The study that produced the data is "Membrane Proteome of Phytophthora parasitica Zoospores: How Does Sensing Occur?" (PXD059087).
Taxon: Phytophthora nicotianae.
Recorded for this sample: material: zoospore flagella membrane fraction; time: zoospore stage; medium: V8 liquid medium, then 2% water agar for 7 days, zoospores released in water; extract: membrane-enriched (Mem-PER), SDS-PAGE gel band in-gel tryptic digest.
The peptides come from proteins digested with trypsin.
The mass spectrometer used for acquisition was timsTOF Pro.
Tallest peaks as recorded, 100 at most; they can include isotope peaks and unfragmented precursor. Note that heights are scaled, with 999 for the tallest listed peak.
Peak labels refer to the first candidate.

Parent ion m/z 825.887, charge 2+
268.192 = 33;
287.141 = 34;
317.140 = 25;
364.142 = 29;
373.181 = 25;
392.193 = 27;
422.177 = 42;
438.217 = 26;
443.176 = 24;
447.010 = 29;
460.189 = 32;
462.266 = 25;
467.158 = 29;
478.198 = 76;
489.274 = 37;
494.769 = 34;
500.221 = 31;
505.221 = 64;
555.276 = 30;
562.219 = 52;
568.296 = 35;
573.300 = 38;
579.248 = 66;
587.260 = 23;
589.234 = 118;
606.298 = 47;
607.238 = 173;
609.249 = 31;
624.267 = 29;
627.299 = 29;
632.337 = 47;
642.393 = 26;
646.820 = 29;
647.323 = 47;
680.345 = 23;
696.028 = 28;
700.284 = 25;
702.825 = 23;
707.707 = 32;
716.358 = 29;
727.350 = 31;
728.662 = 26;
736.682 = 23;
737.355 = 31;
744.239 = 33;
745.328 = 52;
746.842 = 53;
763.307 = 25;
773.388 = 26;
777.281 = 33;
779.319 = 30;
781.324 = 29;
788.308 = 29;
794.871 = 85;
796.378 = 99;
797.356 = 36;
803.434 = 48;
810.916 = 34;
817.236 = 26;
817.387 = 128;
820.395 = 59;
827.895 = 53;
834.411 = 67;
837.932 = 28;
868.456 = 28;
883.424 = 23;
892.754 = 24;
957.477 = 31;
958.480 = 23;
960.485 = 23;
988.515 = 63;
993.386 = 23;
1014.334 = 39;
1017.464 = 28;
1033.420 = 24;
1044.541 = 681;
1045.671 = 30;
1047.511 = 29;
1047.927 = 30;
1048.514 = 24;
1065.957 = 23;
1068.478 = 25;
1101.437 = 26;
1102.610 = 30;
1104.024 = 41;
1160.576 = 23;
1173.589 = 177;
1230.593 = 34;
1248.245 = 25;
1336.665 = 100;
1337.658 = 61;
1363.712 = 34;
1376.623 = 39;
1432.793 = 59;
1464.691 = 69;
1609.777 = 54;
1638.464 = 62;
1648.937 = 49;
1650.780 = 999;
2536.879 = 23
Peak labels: prec at 1650.780 | y9 at 1044.541 | y10 at 1173.589 | b6 at 607.238 | b8 at 817.387 | b6-H2O at 589.234 | y11 at 1336.665 | b5 at 478.198 | y13 at 1464.691 | y7 at 834.411 | a6 at 579.248 | y11 isotope at 1337.658 | y5 at 606.298 | b5-H2O at 460.189
Putative peptide: GEGAYEPIN[Deamidated]LTWDGK
Match probability: 80%
Runners-up: other, probability 20%
Measured neutral mass: 1649.759 Da